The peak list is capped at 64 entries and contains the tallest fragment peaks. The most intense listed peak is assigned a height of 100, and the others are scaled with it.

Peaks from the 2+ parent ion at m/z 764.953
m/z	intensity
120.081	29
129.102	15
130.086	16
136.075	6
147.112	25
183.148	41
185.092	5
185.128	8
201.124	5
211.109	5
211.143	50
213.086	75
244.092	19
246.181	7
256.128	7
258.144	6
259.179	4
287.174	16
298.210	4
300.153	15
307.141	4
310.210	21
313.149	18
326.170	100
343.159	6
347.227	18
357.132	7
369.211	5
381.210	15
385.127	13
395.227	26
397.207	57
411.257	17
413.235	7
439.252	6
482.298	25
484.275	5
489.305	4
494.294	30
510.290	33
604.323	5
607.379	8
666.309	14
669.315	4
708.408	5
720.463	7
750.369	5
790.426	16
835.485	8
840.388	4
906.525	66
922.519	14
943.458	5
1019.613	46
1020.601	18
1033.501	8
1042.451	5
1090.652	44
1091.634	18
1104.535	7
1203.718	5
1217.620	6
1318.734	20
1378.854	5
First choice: LPDLAIADLIFTVK
Assignment confidence: secure
Modifications: none; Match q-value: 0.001; Source protein: 26S proteasome non-ATPase regulatory subunit 6 (psmD6, Q55C75)
Labelled peaks:
120.081	29	immonium F
129.102	15	y1-H2O
130.086	16	y1-NH3
136.075	6	none
147.112	25	y1
183.148	41	a2
185.092	5	int PD-CO
185.128	8	int LA
201.124	5	int TV
211.109	5	none
211.143	50	b2
213.086	75	int PD
244.092	19	none
246.181	7	y2
256.128	7	none
258.144	6	none
259.179	4	none
287.174	16	none
298.210	4	int LAI
300.153	15	int DLA
307.141	4	none
310.210	21	none
313.149	18	none
326.170	100	b3
343.159	6	none
347.227	18	y3
357.132	7	none
369.211	5	none
381.210	15	none
385.127	13	none
395.227	26	none
397.207	57	int PDLA
411.257	17	a4
413.235	7	int DLAI
439.252	6	b4
482.298	25	a5
484.275	5	none
489.305	4	none
494.294	30	y4
510.290	33	b5
604.323	5	none
607.379	8	y5
666.309	14	none
669.315	4	none
708.408	5	y13++
720.463	7	y6
750.369	5	none
790.426	16	none
835.485	8	y7
840.388	4	none
906.525	66	y8
922.519	14	b9
943.458	5	none
1019.613	46	y9
1020.601	18	none
1033.501	8	none
1042.451	5	none
1090.652	44	y10
1091.634	18	none
1104.535	7	none
1203.718	5	none
1217.620	6	none
1318.734	20	none
1378.854	5	none

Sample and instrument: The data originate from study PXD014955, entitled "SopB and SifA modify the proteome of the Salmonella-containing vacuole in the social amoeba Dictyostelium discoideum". Species listed for the study: Dictyostelium discoideum and Salmonella enterica subsp. enterica serovar Typhimurium str. 14028S. Sample details: fraction: gel slice 6. The proteins had been digested by trypsin. Setup: Q Exactive, HCD.